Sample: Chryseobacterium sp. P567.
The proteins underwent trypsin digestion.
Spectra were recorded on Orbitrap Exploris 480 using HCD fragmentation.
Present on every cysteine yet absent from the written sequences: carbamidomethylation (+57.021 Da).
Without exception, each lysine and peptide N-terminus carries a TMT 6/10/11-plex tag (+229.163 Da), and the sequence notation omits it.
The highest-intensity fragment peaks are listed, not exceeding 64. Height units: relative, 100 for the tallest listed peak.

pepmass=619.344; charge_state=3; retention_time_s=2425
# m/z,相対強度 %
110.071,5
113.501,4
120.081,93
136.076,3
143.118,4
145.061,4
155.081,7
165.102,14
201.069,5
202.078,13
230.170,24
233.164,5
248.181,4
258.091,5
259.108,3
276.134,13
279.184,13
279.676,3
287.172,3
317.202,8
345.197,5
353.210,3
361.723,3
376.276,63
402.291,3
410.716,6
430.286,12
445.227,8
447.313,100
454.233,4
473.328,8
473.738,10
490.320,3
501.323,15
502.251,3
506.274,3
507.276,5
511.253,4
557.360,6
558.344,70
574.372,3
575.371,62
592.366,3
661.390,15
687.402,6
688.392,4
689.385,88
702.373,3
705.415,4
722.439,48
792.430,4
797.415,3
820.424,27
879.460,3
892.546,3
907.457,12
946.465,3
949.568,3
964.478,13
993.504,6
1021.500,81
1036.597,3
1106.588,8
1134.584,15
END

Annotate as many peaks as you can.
[(376.276, "y1+ +K"), (447.313, "y2+ +A"), (575.371, "y3+ +Q"), (722.439, "y4+ +F"), (361.723, "y4++"), (892.546, "y6+ +GL"), (949.568, "y7+ +G"), (1036.597, "y8+ +S"), (317.202, "b1+ +S"), (430.286, "b2+ +I"), (501.323, "b3+ +A"), (558.344, "b4+ +G"), (689.385, "b5+ +M"), (820.424, "b6+ +M"), (907.457, "b7+ +S"), (964.478, "b8+ +G"), (1021.500, "b9+ +G"), (1134.584, "b10+ +L"), (557.360, "y3-H2O+"), (279.676, "y3-NH3++"), (705.415, "y4-NH3+"), (353.210, "y4-NH3++"), (946.465, "b8-H2O+"), (402.291, "a2+"), (473.328, "a3+"), (661.390, "a5+"), (792.430, "a6+"), (879.460, "a7+"), (993.504, "a9+"), (1106.588, "a10+"), (145.061, "int. SG"), (276.134, "int. FQ"), (120.081, "immonium F"), (230.170, "cleaved tag")]

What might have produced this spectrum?
SIAGMMSGGLFQAK
Confidence in the match: secure, 99%

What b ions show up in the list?
b1, b2, b3, b4, b5, b6, b7, b8, b9 and b10.

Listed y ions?
y1, y2, y3, y4, y6, y7 and y8.